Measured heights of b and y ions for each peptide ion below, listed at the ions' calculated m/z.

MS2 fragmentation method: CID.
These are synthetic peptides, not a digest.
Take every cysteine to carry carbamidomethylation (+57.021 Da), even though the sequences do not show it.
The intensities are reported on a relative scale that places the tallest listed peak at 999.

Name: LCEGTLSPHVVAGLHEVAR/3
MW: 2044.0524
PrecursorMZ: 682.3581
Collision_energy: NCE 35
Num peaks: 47
246.156 5 y2
274.122 27 b2
306.167 36 y5++
345.224 29 y3
362.709 8 y6++
391.219 25 y7++
403.165 44 b3
426.738 37 y8++
460.186 60 b4
474.267 56 y4
476.272 37 y9++
498.234 23 b9++
525.806 47 y10++
547.769 45 b10++
561.234 133 b5
594.336 187 y11++
597.303 33 b11++
611.326 145 y5
632.821 76 b12++
642.862 652 y12++
661.332 92 b13++
686.378 94 y13++
717.874 19 b14++
724.410 25 y6
742.920 999 y14++
761.350 55 b7
781.432 148 y7
786.404 49 b15++
793.444 381 y15++
821.955 523 y16++
850.925 965 b16++
852.469 110 y8
858.403 34 b8
886.476 26 y17++
900.459 45 b17++
935.978 11 b18++
951.537 184 y9
966.491 392 y18++
995.461 18 b9
1050.605 47 y10
1094.530 15 b10
1187.664 7 y11
1193.598 5 b11
1264.635 3 b12
1284.717 10 y12
1371.749 6 y13
1434.741 1 b14

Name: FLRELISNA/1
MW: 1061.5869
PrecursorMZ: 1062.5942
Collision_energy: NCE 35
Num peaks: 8
417.261 240 b3
546.303 323 b4
659.388 196 b5
772.472 389 b6
802.442 161 y7
859.504 169 b7
915.526 159 y8
973.547 999 b8

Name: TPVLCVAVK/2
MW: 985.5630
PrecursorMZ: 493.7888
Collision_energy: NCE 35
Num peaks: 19
147.113 21 y1
199.108 98 b2
246.181 45 y2
288.662 2 y5++
298.176 178 b3
317.218 43 y3
345.204 5 y6++
394.739 159 y7++
411.260 88 b4
416.287 47 y4
443.265 999 y8++
571.291 14 b5
576.317 469 y5
670.359 30 b6
689.401 631 y6
741.396 62 b7
788.470 497 y7
840.465 81 b8
885.523 46 y8

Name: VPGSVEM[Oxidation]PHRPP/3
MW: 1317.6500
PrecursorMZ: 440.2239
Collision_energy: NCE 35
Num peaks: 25
185.116 1 y3++
197.128 57 b2
213.123 29 y2
254.150 11 b3
302.172 20 y5++
341.182 14 b4
369.224 24 y3
375.689 34 y6++
440.211 1 y7++
440.250 1 b5
475.724 10 b9++
489.745 57 y8++
506.283 5 y4
533.261 62 y9++
553.774 14 b10++
561.772 999 y10++
569.293 13 b6
602.301 4 b11++
603.336 40 y5
610.298 704 y11++
716.328 3 b7
750.372 4 y6
879.414 1 y7
978.483 1 y8
1065.515 1 y9

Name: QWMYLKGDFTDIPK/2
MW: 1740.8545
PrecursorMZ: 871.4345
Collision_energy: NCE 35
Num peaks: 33
244.166 61 y2
315.145 66 b2
357.250 407 y3
418.213 13 y7++
446.186 132 b3
454.228 8 b7++
472.277 32 y4
567.314 19 y10++
573.324 71 y5
585.276 9 b9++
609.249 74 b4
693.313 48 b11++
714.366 253 y12++
720.393 411 y6
722.333 194 b5
749.855 37 b12++
798.382 91 b13++
807.405 218 y13++
835.420 168 y7
850.428 150 b6
892.441 999 y8
907.449 22 b7
1020.536 593 y9
1022.476 164 b8
1133.620 349 y10
1169.545 34 b9
1270.593 20 b10
1296.683 258 y11
1385.620 318 b11
1427.724 208 y12
1498.703 557 b12
1595.756 7 b13
1613.803 10 y13

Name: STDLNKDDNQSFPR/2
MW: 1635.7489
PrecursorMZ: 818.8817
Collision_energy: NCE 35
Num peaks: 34
272.172 158 y2
304.114 126 b3
417.198 73 b4
419.240 200 y3
432.204 19 y7++
445.199 20 b8++
502.220 7 b9++
506.272 211 y4
531.241 67 b5
553.765 76 y9++
566.249 8 b10++
609.765 5 b11++
610.786 225 y10++
634.331 124 y5
659.336 83 b6
667.328 511 y11++
683.299 11 b12++
724.842 342 y12++
731.826 34 b13++
748.374 583 y6
774.363 217 b7
775.366 117 y13++
863.401 436 y7
889.390 287 b8
978.428 999 y8
1003.433 44 b9
1106.522 481 y9
1131.491 46 b10
1218.523 49 b11
1220.565 317 y10
1333.650 26 y11
1365.592 117 b12
1448.676 16 y12
1462.645 11 b13

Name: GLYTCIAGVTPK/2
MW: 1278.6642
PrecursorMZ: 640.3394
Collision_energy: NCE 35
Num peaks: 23
244.166 126 y2
334.176 37 b3
343.216 2 y7++
345.213 999 y3
423.231 12 y8++
435.224 53 b4
444.282 44 y4
473.755 25 y9++
501.303 257 y5
555.287 339 y10++
572.340 177 y6
595.254 39 b5
611.829 31 y11++
685.424 116 y7
708.339 66 b6
779.376 131 b7
836.397 39 b8
845.455 172 y8
935.466 914 b9
946.503 170 y9
1036.513 193 b10
1109.566 39 y10
1133.566 5 b11

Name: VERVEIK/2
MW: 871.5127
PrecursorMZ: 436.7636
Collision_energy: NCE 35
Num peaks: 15
147.113 344 y1
229.118 22 b2
260.197 514 y2
307.169 33 b5++
322.708 593 y5++
363.711 26 b6++
385.219 132 b3
387.229 89 y6++
389.239 87 y3
484.288 49 b4
488.308 107 y4
613.330 999 b5
644.409 86 y5
726.414 863 b6
773.452 23 y6

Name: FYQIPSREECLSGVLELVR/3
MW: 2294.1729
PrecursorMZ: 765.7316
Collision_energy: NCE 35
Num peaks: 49
274.187 17 y2
311.139 25 b2
315.203 1 y5++
387.271 26 y3
393.248 2 y7++
436.764 6 y8++
439.198 97 b3
493.306 8 y9++
511.259 9 b8++
516.314 88 y4
552.282 88 b4
573.321 12 y10++
575.780 18 b9++
629.398 124 y5
649.334 11 b5
655.795 42 b10++
702.364 17 y12++
712.337 106 b11++
728.466 66 y6
736.366 22 b6
755.853 57 b12++
780.414 13 y13++
784.364 54 b13++
785.488 155 y7
823.930 15 y14++
833.898 85 b14++
872.457 999 y15++
872.520 999 y8
890.440 101 b15++
892.468 15 b7
928.999 207 y16++
954.962 67 b16++
985.604 52 y9
993.028 255 y17++
1011.504 89 b17++
1021.510 7 b8
1061.038 67 b18++
1074.560 17 y18++
1145.635 11 y10
1150.553 13 b9
1274.677 4 y11
1310.583 6 b10
1403.720 4 y12
1423.667 5 b11
1510.699 1 b12
1567.721 1 b13
1646.853 1 y14
1666.789 1 b14
1743.906 1 y15

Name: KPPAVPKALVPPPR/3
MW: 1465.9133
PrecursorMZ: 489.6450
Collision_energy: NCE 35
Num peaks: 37
162.108 1 b3++
175.119 22 y1
185.116 36 y3++
226.155 84 b2
233.642 148 y4++
247.160 1 b5++
272.172 14 y2
283.176 27 y5++
295.687 7 b6++
323.208 4 b3
339.719 9 y6++
359.734 20 b7++
369.224 80 y3
375.237 17 y7++
394.245 25 b4
395.253 45 b8++
451.795 79 b9++
466.277 999 y4
493.313 84 b5
501.329 229 b10++
537.345 9 y10++
549.855 15 b11++
565.346 102 y5
572.864 10 y11++
590.366 46 b6
598.382 6 b12++
621.390 262 y12++
669.916 287 y13++
678.430 40 y6
718.461 65 b7
749.467 43 y7
789.498 22 b8
877.562 3 y8
902.582 5 b9
974.615 3 y9
1001.651 33 b10
1241.773 1 y12

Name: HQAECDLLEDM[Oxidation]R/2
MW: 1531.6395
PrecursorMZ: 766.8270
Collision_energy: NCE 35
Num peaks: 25
266.125 298 b2
322.154 447 y2
337.162 66 b3
427.677 2 b7++
437.181 112 y3
466.204 106 b4
484.219 20 b8++
534.228 26 y8++
566.224 285 y4
626.235 59 b5
634.268 13 y10++
679.308 218 y5
698.298 201 y11++
741.262 336 b6
792.392 368 y6
854.346 124 b7
907.419 103 y7
967.430 201 b8
1067.450 194 y8
1096.473 139 b9
1196.492 235 y9
1211.500 907 b10
1267.529 999 y10
1358.535 33 b11
1395.588 81 y11